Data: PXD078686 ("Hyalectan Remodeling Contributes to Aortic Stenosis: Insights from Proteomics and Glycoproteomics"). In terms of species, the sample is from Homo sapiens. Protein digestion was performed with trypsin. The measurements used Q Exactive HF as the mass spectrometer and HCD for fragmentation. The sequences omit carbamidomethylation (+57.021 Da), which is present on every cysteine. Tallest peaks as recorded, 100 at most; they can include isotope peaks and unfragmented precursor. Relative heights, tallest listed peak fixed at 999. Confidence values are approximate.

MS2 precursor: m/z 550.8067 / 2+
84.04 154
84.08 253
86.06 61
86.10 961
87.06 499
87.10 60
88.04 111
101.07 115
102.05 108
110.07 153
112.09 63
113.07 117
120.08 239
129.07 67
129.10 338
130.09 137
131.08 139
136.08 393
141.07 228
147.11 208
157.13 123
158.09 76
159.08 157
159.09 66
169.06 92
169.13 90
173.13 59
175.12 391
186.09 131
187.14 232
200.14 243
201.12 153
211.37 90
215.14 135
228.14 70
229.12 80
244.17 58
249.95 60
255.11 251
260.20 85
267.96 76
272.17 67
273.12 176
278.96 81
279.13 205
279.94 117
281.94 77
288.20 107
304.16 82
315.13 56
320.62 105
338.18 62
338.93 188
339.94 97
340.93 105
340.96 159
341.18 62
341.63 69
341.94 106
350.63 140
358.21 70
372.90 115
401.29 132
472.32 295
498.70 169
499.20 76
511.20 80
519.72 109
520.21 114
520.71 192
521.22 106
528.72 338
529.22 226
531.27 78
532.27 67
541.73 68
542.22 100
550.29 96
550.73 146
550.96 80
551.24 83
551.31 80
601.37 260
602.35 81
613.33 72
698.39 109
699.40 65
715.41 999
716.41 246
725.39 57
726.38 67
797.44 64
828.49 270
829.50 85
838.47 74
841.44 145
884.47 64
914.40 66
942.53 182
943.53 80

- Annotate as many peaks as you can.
  175.12,y1
288.20,y2
401.29,y3
472.32,y4
601.37,y5
715.41,y6
358.21,y6^2
828.49,y7
942.53,y8
159.08,b2
273.12,b3
158.09,y1-NH3
698.39,y6-NH3
141.07,b2-H2O
255.11,b3-H2O
131.08,a2
315.13,internal-NEA
84.04,Imm-E-H2O
86.10,Imm-L/I
87.06,Imm-N
102.05,Imm-E
112.09,Imm-R-NH3
87.10,Imm-L/I M+1
716.41,y6 M+1
829.50,y7 M+1
943.53,y8 M+1

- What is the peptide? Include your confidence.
  GTNINEALLR
Confidence: confident, 99%
Lower-ranked matches: -

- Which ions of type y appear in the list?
  y1, y2, y3, y4, y5, y6, y7 and y8.

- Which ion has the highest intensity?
  The signal at m/z 715.41 corresponds to y6, namely the last 6 residues (NEALLR), charge 1+.

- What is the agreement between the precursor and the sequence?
  The theoretical m/z is 550.8066, which gives an error of +0.3 ppm.

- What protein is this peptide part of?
  Inter-alpha-trypsin inhibitor heavy chain H2 (ITIH2, P19823), residues 385 to 394.